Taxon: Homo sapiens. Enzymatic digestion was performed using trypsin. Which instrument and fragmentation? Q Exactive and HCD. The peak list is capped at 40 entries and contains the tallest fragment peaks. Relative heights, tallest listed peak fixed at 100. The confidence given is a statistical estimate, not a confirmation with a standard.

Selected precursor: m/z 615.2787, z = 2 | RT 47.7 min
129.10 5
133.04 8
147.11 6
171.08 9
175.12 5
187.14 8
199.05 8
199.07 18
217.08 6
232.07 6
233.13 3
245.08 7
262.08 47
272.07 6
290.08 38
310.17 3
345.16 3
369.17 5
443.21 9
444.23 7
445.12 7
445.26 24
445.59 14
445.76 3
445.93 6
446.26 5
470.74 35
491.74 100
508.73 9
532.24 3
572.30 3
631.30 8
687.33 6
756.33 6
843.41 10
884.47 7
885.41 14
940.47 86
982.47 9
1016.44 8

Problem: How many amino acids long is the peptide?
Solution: 10 residues long.

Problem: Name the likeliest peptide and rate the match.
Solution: C(cam)EPGVDYVYK 99%

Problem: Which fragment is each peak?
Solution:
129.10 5 y1-H2O
133.04 8 a1
147.11 6 y1
171.08 9 ?
175.12 5 ?
187.14 8 ?
199.05 8 ?
199.07 18 ?
217.08 6 ?
232.07 6 ?
233.13 3 ?
245.08 7 ?
262.08 47 a2
272.07 6 b2-H2O
290.08 38 b2
310.17 3 y2
345.16 3 ?
369.17 5 internal PGVD
443.21 9 ?
444.23 7 ?
445.12 7 ?
445.26 24 ?
445.59 14 ?
445.76 3 ?
445.93 6 ?
446.26 5 ?
470.74 35 y8++
491.74 100 ?
508.73 9 ?
532.24 3 internal PGVDY
572.30 3 y4
631.30 8 internal PGVDYV
687.33 6 y5
756.33 6 ?
843.41 10 y7
884.47 7 ?
885.41 14 ?
940.47 86 y8
982.47 9 ?
1016.44 8 ?

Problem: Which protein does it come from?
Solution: Complement C3 (C3, P01024), residues 1537 to 1546; number of other genes with the same peptide: 1.

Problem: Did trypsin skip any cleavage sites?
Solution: Missed sites: 0.

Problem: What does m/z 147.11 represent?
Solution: That's y1 at m/z 147.11, in other words the last residue (K), charge 1+.

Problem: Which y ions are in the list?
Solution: y1, y2, y4, y5, y7 and y8.